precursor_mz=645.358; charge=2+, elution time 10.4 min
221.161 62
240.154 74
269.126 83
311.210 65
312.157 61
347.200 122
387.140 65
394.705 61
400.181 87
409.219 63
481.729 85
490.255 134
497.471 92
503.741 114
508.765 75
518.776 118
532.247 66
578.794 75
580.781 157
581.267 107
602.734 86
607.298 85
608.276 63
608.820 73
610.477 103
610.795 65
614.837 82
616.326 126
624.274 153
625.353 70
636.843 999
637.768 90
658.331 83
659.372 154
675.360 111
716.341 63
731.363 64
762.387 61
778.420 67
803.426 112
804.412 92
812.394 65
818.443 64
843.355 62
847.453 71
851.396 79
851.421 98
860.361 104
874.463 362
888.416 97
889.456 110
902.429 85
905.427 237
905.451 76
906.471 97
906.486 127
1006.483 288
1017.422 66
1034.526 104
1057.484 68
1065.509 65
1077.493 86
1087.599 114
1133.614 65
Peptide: RVQQYQALQR (99%)
PTMs: none | Formula: C55H92N20O16 | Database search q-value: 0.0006 | Measured neutral mass: 1288.701 Da | Stretches of unproven order: L8-R10
Fragment matches: 778.420 [y6+], 906.486 [y7+], 1034.526 [y8+], 1133.614 [y9+], 675.360 [b5+], 803.426 [b6+], 874.463 [b7+], 889.456 [y7-NH3+], 658.331 [b5-NH3+], 636.843 [parent-NH3++]

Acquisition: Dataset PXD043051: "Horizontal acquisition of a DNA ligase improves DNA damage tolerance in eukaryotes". The analysed material came from Adineta vaga. The sample: material: whole animal soluble protein extract. Proteolysis was carried out with trypsin. Instrument of acquisition: timsTOF Pro.